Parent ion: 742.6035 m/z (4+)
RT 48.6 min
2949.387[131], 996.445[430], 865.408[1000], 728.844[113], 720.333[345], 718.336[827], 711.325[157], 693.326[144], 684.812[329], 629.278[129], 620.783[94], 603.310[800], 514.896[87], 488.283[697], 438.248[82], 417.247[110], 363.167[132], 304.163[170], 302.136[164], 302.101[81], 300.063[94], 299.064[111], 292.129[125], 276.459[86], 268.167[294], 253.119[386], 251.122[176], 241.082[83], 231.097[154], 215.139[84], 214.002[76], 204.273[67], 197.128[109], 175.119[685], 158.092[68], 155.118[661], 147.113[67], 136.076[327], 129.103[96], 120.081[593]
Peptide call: (+43.01)-IDHGHHEGVAYQALTEAVMFDDAIER
Confidence: 0.90
Alternative assignments: -
Modified residues: carbamylation on the N-terminus
Molecular formula: C128H191N37O43S
Theoretical neutral mass: 2966.3617 Da
Precursor mass error: +7.8 ppm
Cleavages seen: 9 of 25
Taxon: Homo sapiens
Residues whose order the peaks leave open: I1-H5, H6-V18
Peak annotations:
120.081,imm. F
129.103,a1
136.076,imm. Y
158.092,y1-NH3
175.119,y1
197.128,internal LT-H2O
215.139,internal LT
231.097,internal TE
292.129,internal YQ
302.101,internal DDA
302.136,b5^2
304.163,y2
363.167,internal AYQ
417.247,y3
488.283,y4
603.310,y5
718.336,y6
865.408,y7
996.445,y8

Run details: The sample was prepared from Homo sapiens. Proteolysis was carried out with trypsin. Fragmented using HCD.